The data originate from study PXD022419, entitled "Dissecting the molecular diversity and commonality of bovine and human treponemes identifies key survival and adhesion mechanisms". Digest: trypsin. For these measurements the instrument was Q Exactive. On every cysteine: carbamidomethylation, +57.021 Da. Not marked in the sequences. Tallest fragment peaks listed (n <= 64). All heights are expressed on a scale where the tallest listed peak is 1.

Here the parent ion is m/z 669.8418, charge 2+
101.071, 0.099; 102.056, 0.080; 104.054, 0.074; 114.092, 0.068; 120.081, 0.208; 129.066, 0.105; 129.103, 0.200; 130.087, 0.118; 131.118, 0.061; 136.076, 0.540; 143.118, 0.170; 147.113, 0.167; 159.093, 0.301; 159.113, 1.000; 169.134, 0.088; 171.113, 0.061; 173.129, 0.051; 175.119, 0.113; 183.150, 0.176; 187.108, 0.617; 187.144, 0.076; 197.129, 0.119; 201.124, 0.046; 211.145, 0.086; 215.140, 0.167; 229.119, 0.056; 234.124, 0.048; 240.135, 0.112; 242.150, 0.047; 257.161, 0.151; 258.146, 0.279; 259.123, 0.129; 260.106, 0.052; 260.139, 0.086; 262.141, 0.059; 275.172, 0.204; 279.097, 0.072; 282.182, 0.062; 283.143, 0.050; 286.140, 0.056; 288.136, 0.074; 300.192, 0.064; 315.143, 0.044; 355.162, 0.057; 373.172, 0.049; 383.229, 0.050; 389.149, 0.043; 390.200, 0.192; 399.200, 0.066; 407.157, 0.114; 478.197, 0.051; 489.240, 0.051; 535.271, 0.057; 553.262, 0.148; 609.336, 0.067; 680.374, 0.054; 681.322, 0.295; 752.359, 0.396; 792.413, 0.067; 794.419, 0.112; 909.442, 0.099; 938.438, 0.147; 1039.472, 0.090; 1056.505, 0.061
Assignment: SVLTWAGAYDQK [confident]
Modifications: none
Molecular formula: C61H91N15O19
Monoisotopic mass: 1337.6616 Da
Matched intensity: 69%
Cleavages seen: 9 of 11
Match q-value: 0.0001
Protein: Peptidase S9 prolyl oligopeptidase catalytic domain-containing protein (HMPREF9195_01366, A0AA87NQJ8)
Order taken from the database: S1-V2, G7-A8
Assignments:
101.071, 0.099 imm Q; 102.056, 0.080 ?; 104.054, 0.074 ?; 114.092, 0.068 ?; 120.081, 0.208 ?; 129.066, 0.105 internal-AG; 129.103, 0.200 y1-18; 130.087, 0.118 y1-17; 131.118, 0.061 ?; 136.076, 0.540 imm Y; 143.118, 0.170 ?; 147.113, 0.167 y1; 159.093, 0.301 imm W; 159.113, 1.000 a2; 169.134, 0.088 ?; 171.113, 0.061 ?; 173.129, 0.051 ?; 175.119, 0.113 ?; 183.150, 0.176 ?; 187.108, 0.617 b2; 187.144, 0.076 internal-LT-28; 197.129, 0.119 internal-LT-18; 201.124, 0.046 ?; 211.145, 0.086 ?; 215.140, 0.167 internal-LT; 229.119, 0.056 ?; 234.124, 0.048 ?; 240.135, 0.112 ?; 242.150, 0.047 ?; 257.161, 0.151 y2-18; 258.146, 0.279 y2-17; 259.123, 0.129 ?; 260.106, 0.052 ?; 260.139, 0.086 internal-TW-28; 262.141, 0.059 ?; 275.172, 0.204 y2; 279.097, 0.072 internal-YD; 282.182, 0.062 b3-18; 283.143, 0.050 ?; 286.140, 0.056 ?; 288.136, 0.074 internal-TW; 300.192, 0.064 b3; 315.143, 0.044 internal-WAG; 355.162, 0.057 ?; 373.172, 0.049 y3-17; 383.229, 0.050 b4-18; 389.149, 0.043 ?; 390.200, 0.192 y3; 399.200, 0.066 ?; 407.157, 0.114 internal-YDQ; 478.197, 0.051 internal-AYDQ; 489.240, 0.051 ?; 535.271, 0.057 ?; 553.262, 0.148 y4; 609.336, 0.067 ?; 680.374, 0.054 ?; 681.322, 0.295 y6; 752.359, 0.396 y7; 792.413, 0.067 ?; 794.419, 0.112 ?; 909.442, 0.099 ?; 938.438, 0.147 y8; 1039.472, 0.090 ?; 1056.505, 0.061 ?
Probable co-eluting peptide: GLNFDNAGYTLR/2 at m/z 670.84, with b2 171.113, y1 175.119, y5 609.336, y6 680.374, y7 794.419, y8 909.442